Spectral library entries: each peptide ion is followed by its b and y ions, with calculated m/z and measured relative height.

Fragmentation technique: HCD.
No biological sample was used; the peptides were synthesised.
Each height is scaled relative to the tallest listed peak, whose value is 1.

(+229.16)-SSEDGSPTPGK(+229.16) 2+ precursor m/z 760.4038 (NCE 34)
<pre>
317.202, 0.15 = b1
376.276, 0.13 = y1
404.234, 0.08 = b2
530.350, 1.00 = y3
533.277, 0.12 = b3
631.398, 0.08 = y4
648.304, 0.99 = b4
705.325, 0.16 = b5
728.450, 0.63 = y5
792.357, 0.47 = b6
815.482, 0.06 = y6
872.504, 0.76 = y7
987.531, 0.12 = y8
990.458, 0.38 = b8
1144.532, 0.05 = b10
1203.605, 0.07 = y10
</pre>

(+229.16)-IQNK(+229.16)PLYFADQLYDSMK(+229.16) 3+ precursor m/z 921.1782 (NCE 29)
<pre>
343.254, 0.08 = b1
376.276, 0.35 = y1
471.313, 0.10 = b2
471.810, 0.38 = b4 2+
507.316, 0.13 = y2
576.879, 0.19 = b6 2+
594.348, 0.56 = y3
658.411, 0.47 = b7 2+
709.375, 0.42 = y4
731.945, 0.40 = b8 2+
767.463, 0.27 = b9 2+
824.977, 1.00 = b10 2+
872.439, 0.70 = y5
889.006, 0.81 = b11 2+
942.614, 0.13 = b4
945.548, 0.87 = b12 2+
985.523, 0.27 = y6
1027.080, 0.28 = b13 2+
1084.593, 0.56 = b14 2+
1113.581, 0.32 = y7
1128.109, 0.12 = b15 2+
1228.608, 0.17 = y8
</pre>

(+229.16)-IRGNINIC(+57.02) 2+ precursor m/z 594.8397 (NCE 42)
<pre>
179.048, 0.56 = y1
292.133, 0.12 = y2
335.714, 0.20 = b4 2+
343.254, 0.19 = b1
392.256, 0.09 = b5 2+
449.277, 1.00 = b6 2+
499.355, 0.06 = b2
505.819, 0.05 = b7 2+
556.377, 0.02 = b3
670.420, 0.11 = b4
783.504, 0.10 = b5
897.547, 0.41 = b6
</pre>

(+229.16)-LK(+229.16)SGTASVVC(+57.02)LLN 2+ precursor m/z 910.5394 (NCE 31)
<pre>
133.061, 0.02 = y1
246.145, 0.03 = y2
343.254, 0.02 = b1
508.829, 0.03 = b6 2+
519.260, 0.03 = y4
552.345, 0.13 = b7 2+
601.879, 0.30 = b8 2+
651.413, 0.48 = b9 2+
700.512, 0.02 = b2
731.429, 1.00 = b10 2+
787.971, 0.56 = b11 2+
844.513, 0.22 = b12 2+
945.613, 0.01 = b5
1016.650, 0.02 = b6
1103.682, 0.03 = b7
1202.751, 0.06 = b8
1301.819, 0.07 = b9
1461.850, 0.02 = b10
</pre>

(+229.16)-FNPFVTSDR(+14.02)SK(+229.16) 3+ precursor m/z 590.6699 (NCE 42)
<pre>
317.216, 0.38 = y3 2+
374.729, 0.02 = y4 2+
376.276, 0.17 = y1
377.239, 0.35 = b1
418.245, 0.03 = y5 2+
463.308, 0.37 = y2
468.769, 0.03 = y6 2+
491.282, 1.00 = b2
518.303, 0.03 = y7 2+
588.334, 0.05 = b3
591.838, 0.03 = y8 2+
633.424, 0.06 = y3
640.364, 0.24 = y9 2+
654.351, 0.01 = b9 2+
697.385, 0.12 = y10 2+
735.403, 0.20 = b4
834.471, 0.07 = b5
835.484, 0.05 = y5
935.519, 0.02 = b6
936.531, 0.06 = y6
1035.600, 0.05 = y7
1137.578, 0.03 = b8
1182.668, 0.03 = y8
1279.721, 0.07 = y9
1393.764, 0.02 = y10
</pre>

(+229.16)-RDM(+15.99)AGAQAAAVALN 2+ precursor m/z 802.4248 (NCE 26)
<pre>
246.145, 0.03 = y2
317.182, 0.02 = y3
416.250, 0.02 = y4
501.298, 0.04 = b2
523.766, 0.03 = b8 2+
559.285, 0.08 = b9 2+
594.803, 0.35 = b10 2+
644.337, 0.62 = b11 2+
679.856, 1.00 = b12 2+
736.398, 0.54 = b13 2+
757.420, 0.01 = y8
975.488, 0.01 = b7
1117.562, 0.02 = b9
1188.599, 0.03 = b10
1287.668, 0.02 = b11
1358.705, 0.01 = b12
</pre>